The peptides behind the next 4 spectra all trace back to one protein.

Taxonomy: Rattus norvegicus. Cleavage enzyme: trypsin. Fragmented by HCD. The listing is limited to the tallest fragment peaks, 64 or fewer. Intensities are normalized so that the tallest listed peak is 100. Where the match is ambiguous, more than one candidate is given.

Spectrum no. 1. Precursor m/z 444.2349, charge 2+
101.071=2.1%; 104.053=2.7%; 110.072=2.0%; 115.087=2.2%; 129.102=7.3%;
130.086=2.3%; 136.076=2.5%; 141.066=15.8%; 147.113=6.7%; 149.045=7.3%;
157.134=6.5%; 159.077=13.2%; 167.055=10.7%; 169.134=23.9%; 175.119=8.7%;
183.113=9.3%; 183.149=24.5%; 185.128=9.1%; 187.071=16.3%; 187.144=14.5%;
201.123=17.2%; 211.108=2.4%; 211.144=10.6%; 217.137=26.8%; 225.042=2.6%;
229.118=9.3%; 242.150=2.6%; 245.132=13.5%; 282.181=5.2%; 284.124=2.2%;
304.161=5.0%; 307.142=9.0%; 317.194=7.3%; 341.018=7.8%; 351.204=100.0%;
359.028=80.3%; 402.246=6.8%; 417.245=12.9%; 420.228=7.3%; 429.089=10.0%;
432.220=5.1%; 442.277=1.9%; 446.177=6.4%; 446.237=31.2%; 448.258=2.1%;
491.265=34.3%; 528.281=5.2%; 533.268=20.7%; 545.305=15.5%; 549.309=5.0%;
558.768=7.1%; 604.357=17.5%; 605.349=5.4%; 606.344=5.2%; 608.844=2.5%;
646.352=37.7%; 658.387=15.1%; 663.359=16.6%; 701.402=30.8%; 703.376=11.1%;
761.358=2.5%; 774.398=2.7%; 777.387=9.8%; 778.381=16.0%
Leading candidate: ADPLALC(cam)K [99%]
Labelled peaks:
351.204  y6++
491.265  y4
701.402  y6
187.071  b2
159.077  a2
307.142  y2
129.102  y1-H2O
420.228  y3
147.113  y1
282.181  int. PLA
130.086  y1-NH3
284.124  b3

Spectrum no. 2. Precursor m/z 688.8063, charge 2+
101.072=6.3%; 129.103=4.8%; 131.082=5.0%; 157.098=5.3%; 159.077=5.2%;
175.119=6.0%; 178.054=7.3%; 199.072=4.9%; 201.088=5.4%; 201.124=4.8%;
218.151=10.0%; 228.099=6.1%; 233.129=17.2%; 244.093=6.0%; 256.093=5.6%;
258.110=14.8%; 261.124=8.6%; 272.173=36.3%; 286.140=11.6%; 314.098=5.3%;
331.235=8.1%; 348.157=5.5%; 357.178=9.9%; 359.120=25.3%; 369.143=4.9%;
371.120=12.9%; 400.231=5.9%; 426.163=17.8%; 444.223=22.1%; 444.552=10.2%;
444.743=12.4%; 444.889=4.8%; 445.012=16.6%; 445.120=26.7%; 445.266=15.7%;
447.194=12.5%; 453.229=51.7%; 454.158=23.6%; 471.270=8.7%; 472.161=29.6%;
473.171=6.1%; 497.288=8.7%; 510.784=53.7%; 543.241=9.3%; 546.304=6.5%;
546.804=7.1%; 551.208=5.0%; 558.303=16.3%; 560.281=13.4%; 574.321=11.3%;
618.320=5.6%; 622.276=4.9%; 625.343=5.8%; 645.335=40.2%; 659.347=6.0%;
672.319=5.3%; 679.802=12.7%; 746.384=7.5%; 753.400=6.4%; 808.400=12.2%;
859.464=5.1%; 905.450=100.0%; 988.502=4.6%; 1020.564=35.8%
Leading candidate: (pyro)-QSDGTPYSSAQPR [99%]
Labelled peaks:
905.450  y8
453.229  y8++
645.335  y6
272.173  y2
472.161  b5
454.158  b5-H2O
444.223  y8-H2O++
233.129  int. PY-CO
558.303  y5
371.120  b4
679.802  p-H2O++
808.400  y7
471.270  y4
261.124  int. PY
101.072  immonium Q
175.119  y1
400.231  y3
348.157  int. PYS
314.098  b3
159.077  int. GT
551.208  b6-H2O
131.082  int. GT-CO
199.072  b2
988.502  y9-H2O

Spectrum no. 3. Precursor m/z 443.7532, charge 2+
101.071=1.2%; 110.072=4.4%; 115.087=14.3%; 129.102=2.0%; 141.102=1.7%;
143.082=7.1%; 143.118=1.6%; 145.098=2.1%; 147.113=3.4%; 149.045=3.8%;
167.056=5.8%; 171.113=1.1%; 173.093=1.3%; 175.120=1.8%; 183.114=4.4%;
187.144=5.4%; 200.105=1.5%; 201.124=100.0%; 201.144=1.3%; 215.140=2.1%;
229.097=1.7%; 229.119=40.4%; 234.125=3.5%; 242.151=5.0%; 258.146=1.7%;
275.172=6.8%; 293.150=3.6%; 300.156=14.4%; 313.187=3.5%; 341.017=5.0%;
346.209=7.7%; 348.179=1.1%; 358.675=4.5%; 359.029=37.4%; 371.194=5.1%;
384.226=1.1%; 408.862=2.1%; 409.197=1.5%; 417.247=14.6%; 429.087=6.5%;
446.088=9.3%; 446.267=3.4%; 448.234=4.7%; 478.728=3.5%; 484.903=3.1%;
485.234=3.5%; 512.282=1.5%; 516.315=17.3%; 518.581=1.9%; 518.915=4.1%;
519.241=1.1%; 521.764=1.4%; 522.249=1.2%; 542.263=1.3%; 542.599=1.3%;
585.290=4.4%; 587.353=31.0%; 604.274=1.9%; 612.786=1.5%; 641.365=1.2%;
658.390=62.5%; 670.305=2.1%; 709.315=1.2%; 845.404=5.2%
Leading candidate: DLAAVAAQK [99%]
Labelled peaks:
201.124  a2
658.390  y7
229.119  b2
587.353  y6
516.315  y5
417.247  y4
300.156  b3
115.087  int. AA-CO
346.209  y3
143.082  int. AA
275.172  y2
371.194  b4
242.151  int. AAV
313.187  int. AAVA
147.113  y1
129.102  y1-H2O
258.146  y2-NH3
143.118  int. AV-CO
200.105  int. AQ
641.365  y7-NH3
101.071  immonium Q
171.113  int. AV

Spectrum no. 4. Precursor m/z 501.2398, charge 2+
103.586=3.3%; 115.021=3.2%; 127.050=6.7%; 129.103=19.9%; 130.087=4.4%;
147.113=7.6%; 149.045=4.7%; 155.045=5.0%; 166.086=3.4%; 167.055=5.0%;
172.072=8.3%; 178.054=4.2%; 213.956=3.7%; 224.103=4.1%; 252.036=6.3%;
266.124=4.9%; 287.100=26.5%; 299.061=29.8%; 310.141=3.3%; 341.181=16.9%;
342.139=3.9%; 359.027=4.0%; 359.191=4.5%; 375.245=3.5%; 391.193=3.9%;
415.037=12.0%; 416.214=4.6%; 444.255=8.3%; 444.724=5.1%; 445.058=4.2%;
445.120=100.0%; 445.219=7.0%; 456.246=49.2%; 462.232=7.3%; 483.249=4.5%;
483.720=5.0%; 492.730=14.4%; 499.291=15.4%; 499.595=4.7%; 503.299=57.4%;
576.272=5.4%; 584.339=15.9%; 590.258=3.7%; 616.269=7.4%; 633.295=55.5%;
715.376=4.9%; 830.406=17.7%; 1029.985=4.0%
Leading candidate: GNDMKPPDK [99%]
Labelled peaks:
456.246  y4
287.100  b3
129.103  y1-H2O
830.406  y7
341.181  y3-H2O
584.339  y5
492.730  p-NH3++
172.072  b2
147.113  y1
155.045  b2-NH3
715.376  y6
359.191  y3
130.087  y1-NH3
310.141  int. PPD

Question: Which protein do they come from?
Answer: G protein-regulated inducer of neurite outgrowth 1 (Gprin1, A0A8I6AJM0).

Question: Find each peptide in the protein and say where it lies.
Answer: GNDMKPPDK (224-232), ADPLALCK (462-469), QSDGTPYSSAQPR (632-644), DLAAVAAQK (666-674).

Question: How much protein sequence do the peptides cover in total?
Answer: 39 out of 914 residues (4%).